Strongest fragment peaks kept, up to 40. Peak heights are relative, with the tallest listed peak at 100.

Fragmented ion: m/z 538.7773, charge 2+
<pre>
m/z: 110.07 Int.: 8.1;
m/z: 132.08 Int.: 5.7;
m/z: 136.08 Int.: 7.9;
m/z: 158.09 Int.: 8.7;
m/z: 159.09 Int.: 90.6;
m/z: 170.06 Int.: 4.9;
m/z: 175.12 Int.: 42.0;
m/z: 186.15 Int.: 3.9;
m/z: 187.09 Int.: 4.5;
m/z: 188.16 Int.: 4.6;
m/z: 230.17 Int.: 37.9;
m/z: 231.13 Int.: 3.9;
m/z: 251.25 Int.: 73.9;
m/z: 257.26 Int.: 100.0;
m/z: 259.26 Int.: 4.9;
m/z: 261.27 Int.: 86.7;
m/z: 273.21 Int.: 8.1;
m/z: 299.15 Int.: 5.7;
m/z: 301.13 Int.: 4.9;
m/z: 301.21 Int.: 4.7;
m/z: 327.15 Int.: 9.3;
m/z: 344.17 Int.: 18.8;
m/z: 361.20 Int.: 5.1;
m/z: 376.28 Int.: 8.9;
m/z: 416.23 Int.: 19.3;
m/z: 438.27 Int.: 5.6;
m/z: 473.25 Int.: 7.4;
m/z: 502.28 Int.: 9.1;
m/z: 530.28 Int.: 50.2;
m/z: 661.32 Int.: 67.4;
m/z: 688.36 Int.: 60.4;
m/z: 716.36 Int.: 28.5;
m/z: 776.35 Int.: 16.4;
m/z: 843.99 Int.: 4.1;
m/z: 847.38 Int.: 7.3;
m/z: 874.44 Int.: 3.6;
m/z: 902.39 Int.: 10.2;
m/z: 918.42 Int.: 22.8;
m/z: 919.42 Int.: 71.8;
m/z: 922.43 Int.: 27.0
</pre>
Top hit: [+229.1629]-ADGGWWR
Confidence: very strong, 99%
Could also be: none
Mods: a TMT 6/10/11-plex tag on the N-terminus
Calculated mass: 1075.5402 Da
Bonds covered: 6 of 6
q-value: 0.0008
Interpreted peaks:
158.09,y1-NH3
159.09,imm W
175.12,y1
230.17,whole tag
273.21,a1
301.13,internal GGW
301.21,b1
344.17,y2-NH3
361.20,y2
416.23,b2
473.25,b3
502.28,a4
530.28,b4
661.32,y5
688.36,a5
716.36,b5
776.35,y6

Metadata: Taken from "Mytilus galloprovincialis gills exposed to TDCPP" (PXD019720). The origin of the sample is Mytilus galloprovincialis. Sample details: run type: fraction series; material: gills; mixed conditions: control, solvent control (acetone) and TDCPP 10 µg/L at 7 and 28 days; extract: high pH reversed-phase peptide fraction; fraction: fraction 6. The protease here was trypsin. Acquired on LTQ Orbitrap Elite.